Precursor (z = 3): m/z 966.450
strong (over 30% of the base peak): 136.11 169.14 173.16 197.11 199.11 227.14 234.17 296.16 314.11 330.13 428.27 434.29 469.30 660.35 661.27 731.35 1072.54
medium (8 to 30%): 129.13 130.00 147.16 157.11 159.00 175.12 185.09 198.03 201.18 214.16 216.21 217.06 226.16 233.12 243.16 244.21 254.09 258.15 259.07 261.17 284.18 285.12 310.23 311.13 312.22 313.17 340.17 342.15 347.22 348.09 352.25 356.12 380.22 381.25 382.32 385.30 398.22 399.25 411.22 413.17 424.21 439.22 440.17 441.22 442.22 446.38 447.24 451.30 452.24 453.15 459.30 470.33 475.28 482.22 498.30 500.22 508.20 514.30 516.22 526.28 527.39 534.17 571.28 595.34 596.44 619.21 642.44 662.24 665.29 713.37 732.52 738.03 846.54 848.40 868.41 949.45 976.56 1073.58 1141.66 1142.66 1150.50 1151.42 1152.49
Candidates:
1) SLGTGAPVIESPYGESIS[+79.9663]PEDAPESISK	70%
2) SLGTGAPVIES[+79.9663]PYGESISPEDAPESISK	15%
From protein: Cleavage stimulation factor subunit 2 (Cstf2, Q8BIQ5) | Position in protein: 103-130 | Organism: Mus musculus
Peak identities under the best match:
129.13: y1-H2O
136.11: Imm-Y
147.16: y1
173.16: a2
201.18: b2
234.17: y2
258.15: b3
347.22: y3
398.22: b5-H2O
434.29: y4
459.30: a6
469.30: b6-H2O
660.35: y6
661.27: y6 isotope
665.29: b14++ or b8-H2O
713.37: y7-H2O
731.35: y7
732.52: y7 isotope
846.54: y8
1072.54: y10
1073.58: y10 isotope

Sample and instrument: Material from Mus musculus was analysed. Acquisition was done on Orbitrap Fusion Lumos. Expect fragment mass errors of up to 0.5 m/z.